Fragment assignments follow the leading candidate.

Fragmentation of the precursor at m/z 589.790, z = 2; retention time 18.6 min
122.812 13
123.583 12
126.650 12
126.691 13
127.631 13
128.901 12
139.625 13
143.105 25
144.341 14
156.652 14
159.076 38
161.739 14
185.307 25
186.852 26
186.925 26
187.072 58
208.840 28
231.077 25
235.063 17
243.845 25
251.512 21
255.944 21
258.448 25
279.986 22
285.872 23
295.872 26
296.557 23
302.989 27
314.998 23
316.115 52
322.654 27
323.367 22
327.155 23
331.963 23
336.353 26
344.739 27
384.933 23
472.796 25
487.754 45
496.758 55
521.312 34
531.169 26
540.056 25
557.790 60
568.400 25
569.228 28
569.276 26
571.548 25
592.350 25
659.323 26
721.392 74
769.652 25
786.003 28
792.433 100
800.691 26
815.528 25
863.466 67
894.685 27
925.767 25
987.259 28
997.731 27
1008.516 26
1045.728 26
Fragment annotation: y4 at 521.312, y5 +A at 592.350, y6 +E at 721.392, y7 +A at 792.433, y8 +A at 863.466, y9²⁺ +E at 496.758, b2 +GE at 187.072, b3 +E at 316.115, y9-H2O²⁺ at 487.754, a2 at 159.076, p-CH4SO²⁺ at 557.790
Top hit: GEEAAEAVM[Oxidation]KK
Est. probability: 0.99
Modified residues: oxidation on M9
Matched intensity: 34%
Cleavages seen: 6 of 10
Taxon: Dehalococcoides mccartyi
Measured neutral mass: 1177.565 Da
Cleavage: one end was not made by the enzyme
Order not shown by the fragments: G1-E2, V8-K11

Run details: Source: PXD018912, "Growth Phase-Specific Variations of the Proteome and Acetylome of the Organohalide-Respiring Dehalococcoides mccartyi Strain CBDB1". This sample is of Dehalococcoides mccartyi CBDB1 origin. Sample conditions: strain: CBDB1; material: cells; medium: carbonate-buffered synthetic medium with acetate, hydrogen and 1,2,3-trichlorobenzene. The protease used was trypsin.